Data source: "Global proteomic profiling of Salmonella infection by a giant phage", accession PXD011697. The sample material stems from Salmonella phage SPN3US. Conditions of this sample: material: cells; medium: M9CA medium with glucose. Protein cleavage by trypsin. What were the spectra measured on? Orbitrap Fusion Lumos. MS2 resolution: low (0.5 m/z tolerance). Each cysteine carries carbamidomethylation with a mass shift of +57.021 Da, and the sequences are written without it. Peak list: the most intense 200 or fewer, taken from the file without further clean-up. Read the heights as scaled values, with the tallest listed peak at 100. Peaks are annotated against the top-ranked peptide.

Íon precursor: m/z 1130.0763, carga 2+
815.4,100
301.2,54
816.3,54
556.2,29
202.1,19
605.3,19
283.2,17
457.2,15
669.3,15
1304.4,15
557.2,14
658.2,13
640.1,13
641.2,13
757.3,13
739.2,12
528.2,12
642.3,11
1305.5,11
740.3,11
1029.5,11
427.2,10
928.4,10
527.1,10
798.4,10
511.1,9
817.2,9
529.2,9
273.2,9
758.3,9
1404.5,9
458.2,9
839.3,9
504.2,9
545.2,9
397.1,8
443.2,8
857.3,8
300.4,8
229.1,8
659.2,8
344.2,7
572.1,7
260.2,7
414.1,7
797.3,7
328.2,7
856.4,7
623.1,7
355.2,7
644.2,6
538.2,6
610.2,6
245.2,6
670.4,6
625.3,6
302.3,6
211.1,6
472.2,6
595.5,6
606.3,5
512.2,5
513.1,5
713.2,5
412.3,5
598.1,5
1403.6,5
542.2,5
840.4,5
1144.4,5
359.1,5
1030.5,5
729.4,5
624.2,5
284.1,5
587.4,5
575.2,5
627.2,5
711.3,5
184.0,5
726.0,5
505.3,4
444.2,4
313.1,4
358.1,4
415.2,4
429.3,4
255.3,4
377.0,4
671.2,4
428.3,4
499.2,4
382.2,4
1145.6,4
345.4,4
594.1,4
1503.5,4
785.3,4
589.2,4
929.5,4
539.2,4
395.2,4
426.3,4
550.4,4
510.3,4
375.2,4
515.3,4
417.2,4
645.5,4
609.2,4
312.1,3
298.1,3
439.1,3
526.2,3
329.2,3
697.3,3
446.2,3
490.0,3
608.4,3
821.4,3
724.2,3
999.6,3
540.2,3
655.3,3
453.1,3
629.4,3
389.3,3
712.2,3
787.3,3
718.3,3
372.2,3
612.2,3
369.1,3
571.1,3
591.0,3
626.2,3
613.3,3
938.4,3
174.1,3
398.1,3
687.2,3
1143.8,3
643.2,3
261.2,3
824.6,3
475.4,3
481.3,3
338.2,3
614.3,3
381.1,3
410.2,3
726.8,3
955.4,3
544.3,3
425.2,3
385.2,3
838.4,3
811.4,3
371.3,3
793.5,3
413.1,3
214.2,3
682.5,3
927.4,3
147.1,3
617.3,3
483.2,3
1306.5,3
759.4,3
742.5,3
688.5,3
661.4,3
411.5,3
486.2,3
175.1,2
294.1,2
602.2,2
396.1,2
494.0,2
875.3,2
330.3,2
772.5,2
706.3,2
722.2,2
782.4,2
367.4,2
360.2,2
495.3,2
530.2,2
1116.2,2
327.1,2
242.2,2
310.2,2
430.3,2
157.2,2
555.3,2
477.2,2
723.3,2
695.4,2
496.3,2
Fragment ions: 147.1 -> y1 | 260.2 -> y2 | 389.3 -> y3 | 504.2 -> y4 | 605.3 -> y5 | 718.3 -> y6 | 815.4 -> y7 | 928.4 -> y8 | 1029.5 -> y9 | 1304.4 -> y11 | 202.1 -> b2 | 301.2 -> b3 | 414.1 -> b4 | 658.2 -> b6 | 757.3 -> b7 | 856.4 -> b8 | 955.4 -> b9 | 798.4 -> y7-NH3 | 184.0 -> b2-H2O | 283.2 -> b3-H2O | 397.1 -> b4-NH3 | 511.1 -> b5-H2O | 640.1 -> b6-H2O | 739.2 -> b7-H2O | 838.4 -> b8-H2O | 839.3 -> b8-NH3 | 938.4 -> b9-NH3 | 273.2 -> a3 | 398.1 -> b4-NH3 M+1 | 606.3 -> y5 M+1 | 659.2 -> b6 M+1 | 816.3 -> y7 M+1 | 840.4 -> b8-NH3 M+1 | 929.5 -> y8 M+1 | 1030.5 -> y9 M+1 | 1305.5 -> y11 M+1
Assignment: NSVIDEVVVCDTIPLTDEIK
How sure: 0.99
Other possibilities: nothing close
PTMs: only the fixed ones
Elemental formula: C97H163N23O36S
Monoisotopic mass: 2258.1352 Da
Error: +1.3 ppm
Bonds covered: 16 of 19
Observed mass: 2258.138 Da
Residues whose order the peaks leave open: N1-S2, D5-E6, C10-D11